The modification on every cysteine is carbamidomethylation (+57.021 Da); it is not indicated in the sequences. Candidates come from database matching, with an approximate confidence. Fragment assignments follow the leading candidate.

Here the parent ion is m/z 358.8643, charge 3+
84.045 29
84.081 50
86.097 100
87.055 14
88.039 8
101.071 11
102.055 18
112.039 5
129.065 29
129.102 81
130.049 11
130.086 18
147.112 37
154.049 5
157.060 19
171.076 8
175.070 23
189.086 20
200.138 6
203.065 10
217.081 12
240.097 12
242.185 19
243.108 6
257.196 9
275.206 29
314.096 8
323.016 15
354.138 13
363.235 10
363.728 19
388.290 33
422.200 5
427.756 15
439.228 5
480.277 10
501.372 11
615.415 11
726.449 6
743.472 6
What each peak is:
147.112 → y(1) +K
275.206 → y(2) +K
388.290 → y(3) +L
501.372 → y(4) +I
615.415 → y(5) +N
743.472 → y(6) +Q
480.277 → y(8)²⁺ +SE
203.065 → b(2) +N[Deamidated]S
129.102 → y(1)-H2O
130.086 → y(1)-NH3
257.196 → y(2)-H2O
726.449 → y(6)-NH3
363.728 → y(6)-NH3²⁺
427.756 → y(7)-H2O²⁺
314.096 → b(3)-H2O
88.039 → a(1)
175.070 → a(2)
189.086 → internal SE-CO
217.081 → internal SE
242.185 → internal LK
243.108 → internal QN
84.045 → E-H2O immonium
84.081 → K-NH3 immonium
86.097 → L/I immonium
87.055 → N immonium
101.071 → Q immonium
102.055 → E immonium
Proposed sequence: N[Deamidated]SEQNILKK - 0.99
Chemical formula: C45H79N13O17
Monoisotopic mass: 1073.5717 Da
Precursor error: -0.6 ppm
Measured neutral mass: 1073.571 Da

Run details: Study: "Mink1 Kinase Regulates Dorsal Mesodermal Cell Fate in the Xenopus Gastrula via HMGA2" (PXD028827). The sample is from Xenopus tropicalis. The sample: material: whole embryo lysate, soluble fraction; genotype: wild type; treatment: uninjected control; time: stage 12. What were the spectra measured on? LTQ Orbitrap Elite.